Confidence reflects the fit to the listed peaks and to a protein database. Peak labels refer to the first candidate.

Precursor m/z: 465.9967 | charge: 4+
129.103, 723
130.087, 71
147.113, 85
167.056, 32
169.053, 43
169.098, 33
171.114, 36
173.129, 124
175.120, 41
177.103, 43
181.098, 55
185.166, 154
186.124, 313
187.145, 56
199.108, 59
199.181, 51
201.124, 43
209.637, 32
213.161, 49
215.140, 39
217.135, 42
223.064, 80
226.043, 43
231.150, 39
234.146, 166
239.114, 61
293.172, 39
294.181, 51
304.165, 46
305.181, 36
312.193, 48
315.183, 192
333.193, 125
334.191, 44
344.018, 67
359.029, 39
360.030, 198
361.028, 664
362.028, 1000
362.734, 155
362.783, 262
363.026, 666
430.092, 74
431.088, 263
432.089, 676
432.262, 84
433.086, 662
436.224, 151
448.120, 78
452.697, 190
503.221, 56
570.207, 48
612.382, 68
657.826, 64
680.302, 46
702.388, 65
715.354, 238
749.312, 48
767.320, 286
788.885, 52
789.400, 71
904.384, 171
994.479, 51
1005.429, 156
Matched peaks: a2 at 129.103, y1-17 at 130.087, y1 at 147.113, y2 at 234.146, int(PTL-18) at 294.181, y3 at 305.181, int(PTL) at 312.193, int(GKF) at 333.193, b4 at 432.262, y4 at 436.224, y8^2 at 452.697, y9^2 at 503.221, y12-18^2 at 657.826, y6 at 680.302, y13^2 at 715.354, y7-18 at 749.312, y7 at 767.320, y14^2 at 788.885, y8 at 904.384, y9 at 1005.429
Sequence: VGKFPTLLTHSEDMASK (secure)
Mods: none
Molecular formula: C82H133N21O26S
Calculated mass: 1859.9451 Da
Precursor mass error: +6.7 ppm
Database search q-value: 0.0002
Protein: Large ribosomal subunit protein uL1 (rpl10a, Q86L05)
Protein positions: 131-147
Observed mass: 1859.958 Da

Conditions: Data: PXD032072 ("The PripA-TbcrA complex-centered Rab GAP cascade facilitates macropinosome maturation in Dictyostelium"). Organism of origin: Dictyostelium discoideum. Digested with trypsin. Measured on Q Exactive (HCD).